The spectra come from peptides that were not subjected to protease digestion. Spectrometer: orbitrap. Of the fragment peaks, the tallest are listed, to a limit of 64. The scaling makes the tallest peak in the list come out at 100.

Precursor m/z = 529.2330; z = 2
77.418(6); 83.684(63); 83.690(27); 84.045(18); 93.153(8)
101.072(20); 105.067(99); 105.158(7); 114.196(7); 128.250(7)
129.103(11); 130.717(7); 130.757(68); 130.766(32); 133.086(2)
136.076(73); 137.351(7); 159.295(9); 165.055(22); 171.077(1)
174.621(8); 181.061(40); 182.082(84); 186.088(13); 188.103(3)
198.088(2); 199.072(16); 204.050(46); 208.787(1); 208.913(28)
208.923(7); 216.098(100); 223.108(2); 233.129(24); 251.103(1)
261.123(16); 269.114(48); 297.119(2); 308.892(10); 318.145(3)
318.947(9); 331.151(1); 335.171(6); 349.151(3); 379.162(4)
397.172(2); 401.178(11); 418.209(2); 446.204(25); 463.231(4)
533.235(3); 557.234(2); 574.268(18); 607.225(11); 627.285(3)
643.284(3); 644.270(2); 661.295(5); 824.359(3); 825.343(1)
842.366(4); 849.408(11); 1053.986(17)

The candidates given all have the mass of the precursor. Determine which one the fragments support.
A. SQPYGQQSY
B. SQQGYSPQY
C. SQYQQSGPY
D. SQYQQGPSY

Answer: A
b and y ion matches: 7 for A, 4 for B, 4 for C and 5 for D.

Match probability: 0.99
Fragment assignments: 84.045 imm Q-NH3, 101.072 imm Q, 136.076 imm Y, 182.082 y1, 188.103 a2, 198.088 b2-H2O, 199.072 b2-NH3, 216.098 b2, 251.103 y2-H2O, 269.114 y2, 318.145 int. PYG, 349.151 int. YGQ, 379.162 y3-H2O, 397.172 y3, 401.178 int. GQQS, 446.204 int. QPYG, 533.235 b5, 643.284 b6-H2O, 644.270 b6-NH3, 661.295 b6, 824.359 y7-H2O, 825.343 y7-NH3, 842.366 y7